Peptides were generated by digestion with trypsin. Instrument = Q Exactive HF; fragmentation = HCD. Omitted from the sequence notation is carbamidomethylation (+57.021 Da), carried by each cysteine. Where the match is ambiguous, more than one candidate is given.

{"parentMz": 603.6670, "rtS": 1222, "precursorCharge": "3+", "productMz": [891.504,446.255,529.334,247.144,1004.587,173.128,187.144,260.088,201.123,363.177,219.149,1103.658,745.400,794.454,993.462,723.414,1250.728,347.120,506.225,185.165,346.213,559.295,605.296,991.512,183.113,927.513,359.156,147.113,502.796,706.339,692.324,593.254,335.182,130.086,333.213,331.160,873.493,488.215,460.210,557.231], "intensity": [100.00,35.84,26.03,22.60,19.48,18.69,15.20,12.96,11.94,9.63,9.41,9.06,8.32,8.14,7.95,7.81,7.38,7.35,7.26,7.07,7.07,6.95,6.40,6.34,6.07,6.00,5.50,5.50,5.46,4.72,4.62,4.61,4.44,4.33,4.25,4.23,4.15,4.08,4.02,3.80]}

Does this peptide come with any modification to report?
No reportable modification.

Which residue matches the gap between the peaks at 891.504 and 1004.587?
A gap of 113.083 fits leucine or isoleucine (L/I), residue mass 113.084.

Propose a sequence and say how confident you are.
LSSGDVFVIPAGHPVSVK, 99%

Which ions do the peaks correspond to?
147.11 y1+ | 333.21 y3+ | 529.33 y5+ | 723.41 y7+ | 794.45 y8+ | 891.50 y9+ | 446.26 y9++ | 1004.59 y10+ | 502.80 y10++ | 1103.66 y11+ | 1250.73 y12+ | 201.12 b2+ | 706.34 b7+ | 130.09 y1-NH3+ | 873.49 y9-H2O+ | 183.11 b2-H2O+ | 173.13 a2+ | 219.15 internal-VF-CO | 247.14 internal-VF | 260.09 internal-SGD | 346.21 internal-VFV | 347.12 internal-SSGD | 359.16 internal-SGDV | 363.18 internal-PAGH | 559.30 internal-PAGHPV

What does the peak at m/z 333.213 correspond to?
The signal at m/z 333.213 is annotated y3+: the last 3 residues (SVK), charge 1+.

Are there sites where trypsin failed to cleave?
None present.

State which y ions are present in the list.
y1, y3, y5, y7, y8, y9, y10, y11 and y12.

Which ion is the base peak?
The peak at m/z 891.504 belongs to y9+, i.e. the last 9 residues (PAGHPVSVK), charge 1+.